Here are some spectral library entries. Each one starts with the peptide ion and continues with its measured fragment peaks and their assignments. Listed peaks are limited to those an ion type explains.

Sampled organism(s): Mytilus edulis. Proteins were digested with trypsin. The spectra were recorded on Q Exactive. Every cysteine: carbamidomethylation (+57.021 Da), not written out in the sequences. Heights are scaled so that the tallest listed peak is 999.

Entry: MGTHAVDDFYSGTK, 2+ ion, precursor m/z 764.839
> 110.0713 999 H immonium
> 120.0806 240 F immonium
> 129.1020 579 y1-H2O
> 130.0861 190 y1-NH3
> 136.0754 463 Y immonium
> 147.1125 359 y1
> 181.1081 62 int(HA-CO)
> 209.1021 210 int(HA)
> 239.1136 188 int(TH)
> 248.1594 219 y2
> 305.1805 295 y3
> 308.1701 64 int(HAV)
> 330.1312 62 int(VDD)
> 374.2043 75 y4-H2O
> 378.1302 63 int(DDF)
> 392.2128 494 y4
> 399.1807 230 a4
> 409.1665 73 b4-H2O
> 427.1748 233 b4
> 470.2170 238 a5
> 480.2000 73 b5-H2O
> 498.2124 433 b5
> 555.2771 281 y5
> 597.2835 82 b6
> 620.2835 382 y11(2+)
> 702.3414 284 y6
> 817.3724 198 y7
> 827.3328 176 b8
> 932.3950 379 y8
> 956.3883 81 b9-H2O
> 974.3982 284 b9
> 1031.4620 656 y9
> 1102.5013 665 y10
ID confidence: 0.99

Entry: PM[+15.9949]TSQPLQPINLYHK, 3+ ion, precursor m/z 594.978
> 129.1020 67 y1-H2O
> 136.0753 145 Y immonium
> 183.1486 235 int(PL-CO)
> 211.1434 101 int(PL)
> 245.0947 178 b2
> 266.1606 98 y2-H2O
> 284.1703 153 y2
> 301.1289 69 int(YH)
> 325.1867 133 int(PIN)
> 339.2023 81 int(QPL)
> 346.1421 135 b3
> 433.1695 59 b4
> 438.2700 112 int(PINL)
> 447.2334 117 y3
> 497.2318 62 b5-CH4SO
> 543.2209 250 b5-H2O
> 561.2319 999 b5
> 601.3304 61 int(PINLY)
> 674.3578 158 y5
> 738.3928 76 int(PINLYH)
> 771.3683 61 b7
> 787.4412 61 y6
> 884.4969 562 y7
> 995.5309 176 y8-NH3
ID confidence: 0.98